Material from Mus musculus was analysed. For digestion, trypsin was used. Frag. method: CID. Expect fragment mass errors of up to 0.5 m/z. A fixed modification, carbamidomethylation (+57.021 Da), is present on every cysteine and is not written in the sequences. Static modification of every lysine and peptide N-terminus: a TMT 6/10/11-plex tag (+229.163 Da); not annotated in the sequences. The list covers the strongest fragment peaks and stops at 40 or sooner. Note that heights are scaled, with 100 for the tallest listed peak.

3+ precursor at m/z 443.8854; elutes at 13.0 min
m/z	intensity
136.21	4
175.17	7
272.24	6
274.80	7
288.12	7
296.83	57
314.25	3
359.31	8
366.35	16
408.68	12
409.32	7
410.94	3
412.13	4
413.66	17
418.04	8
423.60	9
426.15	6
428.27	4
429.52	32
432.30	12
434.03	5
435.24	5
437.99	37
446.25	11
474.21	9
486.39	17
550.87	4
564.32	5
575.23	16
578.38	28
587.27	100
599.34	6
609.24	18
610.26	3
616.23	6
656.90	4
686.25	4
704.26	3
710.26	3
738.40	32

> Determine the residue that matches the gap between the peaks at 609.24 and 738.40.
The gap comes to 129.16. The residue that fits is glutamate (E), residue mass 129.04.

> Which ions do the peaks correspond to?
175.17 (y1+ +R), 296.83 (y4++ +TCR), 486.39 (y7++ +SYE), 359.31 (b1+ +E), 446.25 (b2+ +S), 609.24 (b3+ +Y), 738.40 (b4+ +E), 578.38 (b7++ +TCR), 314.25 (y2-NH3+), 474.21 (y3-NH3+), 575.23 (y4-NH3+), 428.27 (b2-H2O+), 437.99 (parent-H2O+++), 136.21 (immonium Y), 610.26 (b3+ isotope)

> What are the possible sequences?
ESYETCRR
Confidence: high, 99%

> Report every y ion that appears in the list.
y1, y4 and y7.

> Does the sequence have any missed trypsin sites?
Cleavage was missed after R7, for a total of 1.